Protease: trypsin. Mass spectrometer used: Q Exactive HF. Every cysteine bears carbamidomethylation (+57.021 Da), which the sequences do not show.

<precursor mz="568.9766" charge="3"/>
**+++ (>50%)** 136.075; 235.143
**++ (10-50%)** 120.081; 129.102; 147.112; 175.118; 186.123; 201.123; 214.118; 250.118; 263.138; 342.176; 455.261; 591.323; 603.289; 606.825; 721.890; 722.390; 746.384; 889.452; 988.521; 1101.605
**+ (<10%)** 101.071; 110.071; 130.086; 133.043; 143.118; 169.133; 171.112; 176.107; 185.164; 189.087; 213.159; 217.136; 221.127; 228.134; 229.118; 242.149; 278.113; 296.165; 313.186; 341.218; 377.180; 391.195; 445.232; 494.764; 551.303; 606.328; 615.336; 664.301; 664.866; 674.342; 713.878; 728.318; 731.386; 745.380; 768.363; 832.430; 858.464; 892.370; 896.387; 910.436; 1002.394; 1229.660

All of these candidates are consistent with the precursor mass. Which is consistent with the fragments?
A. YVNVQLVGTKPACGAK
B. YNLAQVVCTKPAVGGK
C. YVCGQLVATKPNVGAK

Answer: A
The counts of b and y ions that match are 16 for A, 3 for B and 3 for C.

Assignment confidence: secure, 99%
What each peak is:
136.075 → Y immonium
235.143 → a2
889.452 → y9
603.289 → y6
988.521 → y10
129.102 → y1-H2O
342.176 → int(NVQ)
186.123 → int(VN-CO)
1101.605 → y11
147.112 → y1
263.138 → b2
722.390 → y14++ isotope
606.825 → y12-NH3++
214.118 → int(VN)
721.890 → y14++
201.123 → y2-NH3
455.261 → int(NVQL)
242.149 → int(QL)
228.134 → int(VQ)
101.071 → Q immonium
130.086 → y1-NH3
615.336 → y12++
664.866 → y13++
377.180 → b3
341.218 → int(VQL)
832.430 → y8
185.164 → int(LV-CO)
731.386 → y7
313.186 → int(VNV)
606.328 → y12-H2O++
1229.660 → y12
494.764 → y10++
133.043 → C(cam) immonium
551.303 → y11++
445.232 → y9++
213.159 → int(LV)